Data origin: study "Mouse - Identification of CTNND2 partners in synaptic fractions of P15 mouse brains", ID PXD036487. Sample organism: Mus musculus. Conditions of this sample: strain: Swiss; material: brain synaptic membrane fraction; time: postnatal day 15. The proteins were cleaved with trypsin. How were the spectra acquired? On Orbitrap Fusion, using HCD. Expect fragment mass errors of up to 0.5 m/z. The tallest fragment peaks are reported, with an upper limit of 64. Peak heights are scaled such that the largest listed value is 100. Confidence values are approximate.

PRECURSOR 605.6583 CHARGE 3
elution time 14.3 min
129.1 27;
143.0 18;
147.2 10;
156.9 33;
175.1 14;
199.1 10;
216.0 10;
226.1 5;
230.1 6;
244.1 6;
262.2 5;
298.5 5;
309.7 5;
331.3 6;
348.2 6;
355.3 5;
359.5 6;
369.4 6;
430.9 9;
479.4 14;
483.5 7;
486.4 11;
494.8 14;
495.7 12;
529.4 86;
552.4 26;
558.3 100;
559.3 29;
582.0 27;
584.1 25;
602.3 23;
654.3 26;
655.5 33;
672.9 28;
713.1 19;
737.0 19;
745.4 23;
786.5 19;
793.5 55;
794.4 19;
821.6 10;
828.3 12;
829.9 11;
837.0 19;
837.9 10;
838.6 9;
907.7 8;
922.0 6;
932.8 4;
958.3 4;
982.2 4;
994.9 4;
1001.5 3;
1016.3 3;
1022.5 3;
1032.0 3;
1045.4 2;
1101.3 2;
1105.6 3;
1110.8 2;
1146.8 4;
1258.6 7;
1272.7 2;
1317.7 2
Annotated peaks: b2 at 143.0; y1-H2O at 156.9; y1 at 175.1; y3^2 at 216.0; b3 at 230.1; y2 at 331.3; y14^3 at 529.4; y15^3 at 558.3; y16^3 at 582.0; y5 at 602.3; y13^2 at 745.4; y7 at 786.5; y14^2 at 793.5; y15-H2O^2 or y15-NH3^2 at 828.3; y15^2 at 837.0; b9 at 958.3; y10 at 1110.8
Plausible peptides:
#1 AASPYSQRPASPTAVRR 99%
Chemical formula: C77H127N27O24
Backbone bonds with an ion: 11 of 16
From protein: Plakophilin-4 (Pkp4, Q68FH0)
Residues: 270-286
Organism: Mus musculus
Measured neutral mass: 1813.953 Da
Order taken from the database: Y5-Q7, R8-P9, S11-P12, T13-A14